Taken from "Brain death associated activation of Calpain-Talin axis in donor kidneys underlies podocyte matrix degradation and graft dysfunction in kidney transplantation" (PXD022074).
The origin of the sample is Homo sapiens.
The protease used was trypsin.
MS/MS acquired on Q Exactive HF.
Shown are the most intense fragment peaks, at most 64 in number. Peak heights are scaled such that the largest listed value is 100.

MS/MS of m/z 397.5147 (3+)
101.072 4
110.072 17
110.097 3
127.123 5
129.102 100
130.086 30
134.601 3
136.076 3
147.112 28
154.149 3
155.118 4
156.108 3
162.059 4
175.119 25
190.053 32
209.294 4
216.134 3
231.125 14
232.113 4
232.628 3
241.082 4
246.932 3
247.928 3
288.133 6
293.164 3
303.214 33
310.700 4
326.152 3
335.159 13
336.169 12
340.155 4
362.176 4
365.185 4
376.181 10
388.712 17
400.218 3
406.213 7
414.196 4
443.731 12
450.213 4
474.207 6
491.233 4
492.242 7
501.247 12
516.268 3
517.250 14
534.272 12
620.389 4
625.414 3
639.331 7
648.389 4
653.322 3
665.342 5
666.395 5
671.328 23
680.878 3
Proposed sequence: (+42.01)-M(+15.99)DSKHQC(+57.02)VK
Match confidence: 0.99
Mods: acetylation on the N-terminus, oxidation on M1 and carbamidomethylation on C7; Calculated mass: 1189.5220 Da; Explained intensity: 59%; Bonds covered: 7 of 8; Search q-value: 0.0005; From protein: Aldo-keto reductase family 1 member C3 (AKR1C3, P42330); Neutral mass: 1189.522 Da
Marked peaks: immonium Q at 101.072, immonium H at 110.072, y1-H2O at 129.102, y1-NH3 at 130.086, y1 at 147.112, a1 at 162.059, b1 at 190.053, b2-CH4SO at 241.082, y5++ at 336.169, prec-CH4SO+++ at 376.181, y6++ at 400.218, y3 at 406.213, y7++ at 443.731, y8-H2O++ at 492.242, y8++ at 501.247, y4-NH3 at 517.250, y4 at 534.272, y5 at 671.328